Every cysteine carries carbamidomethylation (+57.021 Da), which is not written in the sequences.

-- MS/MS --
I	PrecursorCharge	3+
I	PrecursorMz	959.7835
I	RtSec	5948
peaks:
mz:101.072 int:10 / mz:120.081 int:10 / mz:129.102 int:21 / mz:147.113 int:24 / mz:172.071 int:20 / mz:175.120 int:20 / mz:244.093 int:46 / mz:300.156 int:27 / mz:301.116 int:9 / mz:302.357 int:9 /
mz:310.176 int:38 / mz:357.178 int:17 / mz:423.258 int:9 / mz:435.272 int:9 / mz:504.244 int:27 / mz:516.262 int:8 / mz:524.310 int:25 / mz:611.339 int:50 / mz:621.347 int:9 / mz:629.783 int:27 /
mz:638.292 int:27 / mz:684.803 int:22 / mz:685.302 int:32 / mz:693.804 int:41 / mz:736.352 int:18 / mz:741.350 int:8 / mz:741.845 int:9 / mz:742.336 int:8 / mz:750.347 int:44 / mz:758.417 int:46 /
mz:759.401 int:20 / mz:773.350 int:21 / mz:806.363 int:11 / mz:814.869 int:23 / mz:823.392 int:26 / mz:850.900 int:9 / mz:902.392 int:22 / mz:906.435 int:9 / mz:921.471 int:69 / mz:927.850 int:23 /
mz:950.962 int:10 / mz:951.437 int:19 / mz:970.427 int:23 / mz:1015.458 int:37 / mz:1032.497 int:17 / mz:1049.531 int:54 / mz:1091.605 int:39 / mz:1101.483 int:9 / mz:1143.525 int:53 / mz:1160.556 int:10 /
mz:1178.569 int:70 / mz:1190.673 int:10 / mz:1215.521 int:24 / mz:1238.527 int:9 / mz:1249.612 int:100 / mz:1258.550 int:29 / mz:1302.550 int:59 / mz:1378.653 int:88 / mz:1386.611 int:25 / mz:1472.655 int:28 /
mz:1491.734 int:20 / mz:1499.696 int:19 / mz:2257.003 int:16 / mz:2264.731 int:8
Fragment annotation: 147.113 = y1 +K | 310.176 = y2 +Y | 423.258 = y3 +L | 524.310 = y4 +T | 611.339 = y5 +S | 758.417 = y6 +F | 921.471 = y7 +Y | 1049.531 = y8 +Q | 1178.569 = y9 +E | 1249.612 = y10 +A | 1378.653 = y11 +E | 1491.734 = y12 +L | 172.071 = b2 +GN | 301.116 = b3 +E | 773.350 = b7 | 902.392 = b8 +E | 1015.458 = b9 +L | 1143.525 = b10 +Q | 1258.550 = b11 +D | 629.783 = b11++ | 1386.611 = b12 +Q | 693.804 = b12++ | 1499.696 = b13 +L | 750.347 = b13++ | 814.869 = b14++ +E | 129.102 = y1-H2O | 1032.497 = y8-NH3 | 516.262 = y8-H2O++ | 1160.556 = y9-H2O | 684.803 = b12-H2O++ | 685.302 = b12-NH3++ | 741.350 = b13-H2O++ | 741.845 = b13-NH3++ | 806.363 = b14-NH3++ | 970.427 = b17-NH3++ | 244.093 = internal-NE | 357.178 = internal-LQD | 101.072 = imm Q | 120.081 = imm F
Matches:
* GNEGQMRELQDQLEAEQYFSTLYK, confident
Modifications: none
Molecular formula: C124H189N33O44S
Monoisotopic mass: 2876.3287 Da
Mass error: -0.0 ppm
Backbone bonds with an ion: 19 of 23
From protein: Rho-associated protein kinase 1 (ROCK1, Q13464)
Residues: 834-857
Neutral mass: 2876.329 Da
Order taken from the database: G1-N2, G4-R7

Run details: Organism: Homo sapiens. The sample: material: cultured breast cancer cells. Proteins were digested with trypsin. Fragmentation by HCD.